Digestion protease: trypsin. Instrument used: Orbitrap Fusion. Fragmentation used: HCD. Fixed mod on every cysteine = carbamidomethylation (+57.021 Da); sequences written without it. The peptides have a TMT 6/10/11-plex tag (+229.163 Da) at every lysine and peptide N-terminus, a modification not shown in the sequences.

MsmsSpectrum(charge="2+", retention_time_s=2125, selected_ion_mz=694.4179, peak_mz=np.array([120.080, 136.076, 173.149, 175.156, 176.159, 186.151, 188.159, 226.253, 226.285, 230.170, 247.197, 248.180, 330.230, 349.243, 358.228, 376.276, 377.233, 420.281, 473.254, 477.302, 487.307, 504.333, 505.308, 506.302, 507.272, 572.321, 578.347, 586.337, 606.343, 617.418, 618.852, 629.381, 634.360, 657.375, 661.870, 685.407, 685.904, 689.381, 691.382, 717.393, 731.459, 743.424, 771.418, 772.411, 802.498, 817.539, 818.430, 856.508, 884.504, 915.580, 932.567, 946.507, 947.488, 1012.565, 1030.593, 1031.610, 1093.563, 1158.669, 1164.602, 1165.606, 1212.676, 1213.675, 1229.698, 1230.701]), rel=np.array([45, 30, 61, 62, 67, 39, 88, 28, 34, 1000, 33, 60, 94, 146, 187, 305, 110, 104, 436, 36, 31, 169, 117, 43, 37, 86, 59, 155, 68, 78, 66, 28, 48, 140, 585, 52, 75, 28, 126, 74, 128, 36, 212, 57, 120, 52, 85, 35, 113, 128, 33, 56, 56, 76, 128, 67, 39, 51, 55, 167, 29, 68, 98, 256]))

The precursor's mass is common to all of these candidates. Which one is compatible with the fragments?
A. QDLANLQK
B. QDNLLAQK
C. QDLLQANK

A: QDLANLQK. b and y ions with a match: 13 for A, 8 for B and 8 for C.

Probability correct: 99%
Fragment assignments: intact tag = 230.170, a1 = 330.230, b1 = 358.228, y1 = 376.276, b2 = 473.254, y2-NH3 = 487.307, y2 = 504.333, b3 = 586.337, y3 = 617.418, a4 = 629.381, b4 = 657.375, precursor-H2O 2+ = 685.407, precursor-NH3 2+ = 685.904, y4 = 731.459, a5 = 743.424, b5 = 771.418, y5 = 802.498, a6 = 856.508, b6 = 884.504, y6 = 915.580, b7 = 1012.565